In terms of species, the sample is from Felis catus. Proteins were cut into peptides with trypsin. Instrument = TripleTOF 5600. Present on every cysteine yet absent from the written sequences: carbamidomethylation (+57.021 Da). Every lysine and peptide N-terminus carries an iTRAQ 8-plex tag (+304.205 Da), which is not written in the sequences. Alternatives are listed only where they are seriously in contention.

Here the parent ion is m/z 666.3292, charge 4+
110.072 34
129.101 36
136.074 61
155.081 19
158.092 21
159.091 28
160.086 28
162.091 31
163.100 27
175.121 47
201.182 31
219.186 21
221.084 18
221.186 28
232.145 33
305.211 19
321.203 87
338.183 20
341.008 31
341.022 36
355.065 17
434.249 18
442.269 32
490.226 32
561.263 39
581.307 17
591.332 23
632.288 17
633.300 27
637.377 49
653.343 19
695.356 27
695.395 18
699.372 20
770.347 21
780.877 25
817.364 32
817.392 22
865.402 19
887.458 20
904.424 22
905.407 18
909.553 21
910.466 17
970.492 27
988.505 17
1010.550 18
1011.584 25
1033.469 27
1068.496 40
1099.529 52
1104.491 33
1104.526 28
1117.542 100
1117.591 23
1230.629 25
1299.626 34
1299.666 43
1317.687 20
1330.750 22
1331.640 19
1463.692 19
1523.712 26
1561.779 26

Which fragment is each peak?
- y1, 175.121
- y2, 232.145
- y4, 490.226
- y5, 561.263
- y6, 632.288
- y8, 817.392
- y9, 904.424
- y10, 1033.469
- y11, 1104.491
- b1, 442.269
- b3, 699.372
- b5, 887.458
- b6, 988.505
- b7, 1117.542
- b8, 1230.629
- y1-NH3, 158.092
- b6-H2O, 970.492
- b7-H2O, 1099.529
- b9-H2O, 1299.666
- prec++, 1331.640
- imm. H, 110.072
- tag ion, 305.211

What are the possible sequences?
1) HEQSTTEISLQAESGQAAEEGR (0.90)

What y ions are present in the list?
y1, y2, y4, y5, y6, y8, y9, y10 and y11.

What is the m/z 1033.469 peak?
m/z 1033.469 represents y10, namely the last 10 residues (ESGQAAEEGR), charge 1+.